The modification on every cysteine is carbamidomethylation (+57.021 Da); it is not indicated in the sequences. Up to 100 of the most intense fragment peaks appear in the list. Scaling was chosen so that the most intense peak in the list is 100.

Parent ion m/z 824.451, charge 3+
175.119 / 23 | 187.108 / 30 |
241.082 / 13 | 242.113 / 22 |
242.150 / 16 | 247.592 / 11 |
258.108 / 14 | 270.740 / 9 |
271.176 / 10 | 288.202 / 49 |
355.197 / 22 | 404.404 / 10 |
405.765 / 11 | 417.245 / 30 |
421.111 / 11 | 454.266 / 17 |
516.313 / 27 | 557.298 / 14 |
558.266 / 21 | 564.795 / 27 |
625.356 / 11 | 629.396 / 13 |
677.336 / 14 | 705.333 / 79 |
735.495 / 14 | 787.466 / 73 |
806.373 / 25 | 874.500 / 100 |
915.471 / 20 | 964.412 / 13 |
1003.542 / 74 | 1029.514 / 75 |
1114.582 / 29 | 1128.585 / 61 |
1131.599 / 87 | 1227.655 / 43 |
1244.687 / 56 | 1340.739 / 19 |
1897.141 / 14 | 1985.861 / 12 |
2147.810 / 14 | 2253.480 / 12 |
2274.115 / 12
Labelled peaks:
175.119 y1
187.108 b2
242.150 internal IQ
258.108 internal QE
271.176 y2-NH3
288.202 y2
417.245 y3
516.313 y4
557.298 y10-H2O++
558.266 b5
564.795 b10++
629.396 y5
677.336 a6
705.333 b6
787.466 y7
874.500 y8
915.471 b8
1003.542 y9
1029.514 b9
1114.582 y10-NH3
1128.585 b10
1131.599 y10
1227.655 b11
1244.687 y11
1340.739 b12
Call: SVYAHFPINVVIQESGTLVEIR
Posterior probability: 0.99
PTMs: none
Molecular formula: C113H179N29O33
Calculated mass: 2470.3220 Da
Bond coverage: 16 of 21
Protein: Large ribosomal subunit protein uL6 (rpl9, A0A8C4IW25)
Protein positions: 127-148
Protein's organism: Dicentrarchus labrax

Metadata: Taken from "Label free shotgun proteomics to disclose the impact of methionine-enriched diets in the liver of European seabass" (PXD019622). The sample under study is from Dicentrarchus labrax. Experimental condition: material: liver; time: 85 days of feeding. Enzyme: trypsin. Measurements were performed with Q Exactive as the instrument.